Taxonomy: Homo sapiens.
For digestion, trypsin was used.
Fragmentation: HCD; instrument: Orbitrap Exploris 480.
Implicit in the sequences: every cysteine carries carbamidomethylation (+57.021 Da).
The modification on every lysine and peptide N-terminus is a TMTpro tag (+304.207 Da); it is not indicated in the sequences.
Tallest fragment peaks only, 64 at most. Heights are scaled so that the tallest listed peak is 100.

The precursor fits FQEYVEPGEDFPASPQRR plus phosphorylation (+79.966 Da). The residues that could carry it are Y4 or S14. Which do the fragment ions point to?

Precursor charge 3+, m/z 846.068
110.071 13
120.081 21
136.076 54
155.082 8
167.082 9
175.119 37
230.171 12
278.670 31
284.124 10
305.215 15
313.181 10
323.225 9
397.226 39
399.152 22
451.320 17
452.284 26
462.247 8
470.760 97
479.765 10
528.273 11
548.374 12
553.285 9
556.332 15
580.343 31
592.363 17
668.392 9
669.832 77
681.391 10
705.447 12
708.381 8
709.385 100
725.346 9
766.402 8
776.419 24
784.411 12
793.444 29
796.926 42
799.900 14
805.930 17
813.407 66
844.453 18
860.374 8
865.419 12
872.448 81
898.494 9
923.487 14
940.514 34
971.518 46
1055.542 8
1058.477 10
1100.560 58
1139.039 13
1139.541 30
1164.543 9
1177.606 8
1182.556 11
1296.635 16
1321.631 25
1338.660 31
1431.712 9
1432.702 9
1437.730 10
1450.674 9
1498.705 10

Compatible with b4 at 872.448, b5 at 971.518 and b6 at 1100.560: S14. Not compatible: Y4. Modification site S14, peptide FQEYVEPGEDFPAS(ph)PQRR.

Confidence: almost certain
Annotation: 709.39 (b3) | 470.76 (y8-H3PO4 2+) | 872.45 (b4) | 669.83 (y12-H3PO4 2+) | 813.41 (prec-H3PO4 3+) | 1100.56 (b6) | 136.08 (imm. Y) | 971.52 (b5) | 397.23 (y7-H3PO4 2+) | 175.12 (y1) | 940.51 (y8-H3PO4) | 1338.66 (y12-H3PO4) | 278.67 (y4 2+) | 580.34 (b2) | 793.44 (y7-H3PO4) | 452.28 (b1) | 399.15 (internal PGED) | 120.08 (imm. F) | 844.45 (a4) | 305.22 (whole tag) | 556.33 (y4) | 865.42 (y15-H3PO4 2+) | 528.27 (y9-H3PO4 2+) | 1498.71 (b10) | 284.12 (internal EPG) | 313.18 (y5-H3PO4 2+) | 681.39 (a3) | 155.08 (internal PG) | 1055.54 (y9-H3PO4)